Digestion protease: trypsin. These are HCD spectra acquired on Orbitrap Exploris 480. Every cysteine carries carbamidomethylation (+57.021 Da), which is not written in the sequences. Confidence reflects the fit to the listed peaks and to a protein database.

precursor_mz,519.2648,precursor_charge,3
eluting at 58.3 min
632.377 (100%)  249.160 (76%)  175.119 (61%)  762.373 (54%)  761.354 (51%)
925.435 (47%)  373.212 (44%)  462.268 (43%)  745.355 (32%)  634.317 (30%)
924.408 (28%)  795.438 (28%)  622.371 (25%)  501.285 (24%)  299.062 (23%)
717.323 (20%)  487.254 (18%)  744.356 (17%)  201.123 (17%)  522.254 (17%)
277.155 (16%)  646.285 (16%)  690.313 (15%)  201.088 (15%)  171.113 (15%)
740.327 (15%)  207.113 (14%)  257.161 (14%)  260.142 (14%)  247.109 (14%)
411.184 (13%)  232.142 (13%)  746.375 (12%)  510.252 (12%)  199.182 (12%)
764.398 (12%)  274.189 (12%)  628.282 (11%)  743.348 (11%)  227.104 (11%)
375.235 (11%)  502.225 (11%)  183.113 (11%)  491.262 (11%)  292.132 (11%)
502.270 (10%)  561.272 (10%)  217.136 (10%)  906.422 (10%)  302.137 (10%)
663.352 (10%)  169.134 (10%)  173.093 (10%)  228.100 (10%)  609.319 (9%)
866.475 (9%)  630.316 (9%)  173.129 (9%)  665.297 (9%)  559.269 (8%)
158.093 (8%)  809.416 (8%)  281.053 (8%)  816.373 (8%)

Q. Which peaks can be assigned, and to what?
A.
- y1-NH3, 158.093
- y1, 175.119
- y2-NH3, 257.161
- b2, 260.142
- y2, 274.189
- ETA internal, 302.137
- y3, 375.235
- y4, 462.268
- y5-H2O, 501.285
- y5-NH3, 502.270
- b9-H2O^2, 510.252
- b5, 561.272
- y6, 632.377
- b6, 690.313
- b7-H2O, 743.348
- b7, 761.354
- y7, 795.438
- y8, 866.475
- b8, 924.408

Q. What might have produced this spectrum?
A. MKETAEAYLGSTVR
Confidence in the match: 0.99

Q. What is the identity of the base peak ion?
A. For m/z 632.377, the assignment is y6: the last 6 residues (LGSTVR), charge 1+.

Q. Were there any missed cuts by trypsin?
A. Total missed: 1 (after K2).

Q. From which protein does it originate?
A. Heat shock protein 70 (A0A8R1WLW2), residues 124 to 137; number of other genes with the same peptide: 5.

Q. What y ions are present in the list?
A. y1, y2, y3, y4, y6, y7 and y8.